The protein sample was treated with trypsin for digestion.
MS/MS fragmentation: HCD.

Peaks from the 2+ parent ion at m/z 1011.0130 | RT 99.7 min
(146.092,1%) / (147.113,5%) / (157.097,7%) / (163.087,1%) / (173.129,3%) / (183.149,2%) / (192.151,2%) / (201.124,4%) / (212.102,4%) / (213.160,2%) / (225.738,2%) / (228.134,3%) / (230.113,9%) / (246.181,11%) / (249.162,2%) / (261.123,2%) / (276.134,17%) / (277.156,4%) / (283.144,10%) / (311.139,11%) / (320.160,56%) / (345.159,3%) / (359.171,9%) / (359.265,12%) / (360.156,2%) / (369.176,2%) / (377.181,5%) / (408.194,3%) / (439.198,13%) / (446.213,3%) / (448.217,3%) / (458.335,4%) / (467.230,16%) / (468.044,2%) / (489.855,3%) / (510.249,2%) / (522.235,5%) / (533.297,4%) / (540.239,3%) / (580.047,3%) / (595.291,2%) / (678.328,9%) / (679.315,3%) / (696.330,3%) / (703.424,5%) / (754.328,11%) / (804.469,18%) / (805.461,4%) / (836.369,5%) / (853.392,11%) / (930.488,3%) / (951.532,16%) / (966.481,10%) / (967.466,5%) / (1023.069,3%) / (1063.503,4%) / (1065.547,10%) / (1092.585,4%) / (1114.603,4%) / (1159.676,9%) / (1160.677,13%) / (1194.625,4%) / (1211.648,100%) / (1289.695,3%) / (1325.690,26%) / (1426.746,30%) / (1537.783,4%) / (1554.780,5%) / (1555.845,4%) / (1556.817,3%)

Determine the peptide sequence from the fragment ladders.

Precursor (2+) at m/z 1011.0130: neutral mass 2020.011 Da.

y series, C-terminal residue first, counted from water plus a proton (19.018):
y1 147.113: +128.095 = K
y2 246.181: +99.068 = V
y3 359.265: +113.084 = L/I
y4 458.335: +99.070 = V
y6 703.424: +245.089 = tentatively M + N, order unknown
y7 804.469: +101.045 = T
y8 951.532: +147.063 = F
y9 1114.603: +163.071 = Y
y10 1211.648: +97.045 = P
y11 1325.690: +114.042 = N
y12 1426.746: +101.056 = T
MH+ exceeds the last y ion by 594.27, corresponding to an unread stretch

b series (read from the N-terminus; start 1.007, a proton):
b? 157.097: +156.090 = tentatively R, or G + V, order unknown
b? 320.160: +163.063 = Y
b? 467.230: +147.070 = F
b? 595.291: +128.061 = Q
b? 696.330: +101.039 = T

These singly charged ions give only part of the sequence: [156.090]YFQTNPYFT[245.089]VLVK. Mass does not tell L from I, so L stands for either.

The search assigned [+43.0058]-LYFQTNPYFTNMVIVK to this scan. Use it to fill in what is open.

The gap of 156.090 is [+43.0058]-L, calculated 156.090.
The gap of 245.089 is NM, calculated 245.083.
Peptide mass: 2020.013 Da (calculated).

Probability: 0.99
What each peak is:
y1 147.113
b1 157.097
int(NP) 212.102
int(VI) 213.160
int(QT) 230.113
y2 246.181
int(PY) 261.123
int(FQ) 276.134
int(YF-CO) 283.144
int(YF) 311.139
b2 320.160
int(NMV) 345.159
int(FQT-H2O) 359.171
y3 359.265
int(FQT) 377.181
int(PYF) 408.194
int(YFQ) 439.198
y4 458.335
b3 467.230
int(NPYF) 522.235
b4 595.291
b5-H2O 678.328
b5-NH3 679.315
b5 696.330
y6 703.424
int(PYFTNM) 754.328
y7 804.469
y8 951.532
y9 1114.603
y10-NH3 1194.625
y10 1211.648
y11 1325.690
y12 1426.746
y13-NH3 1537.783
y13 1554.780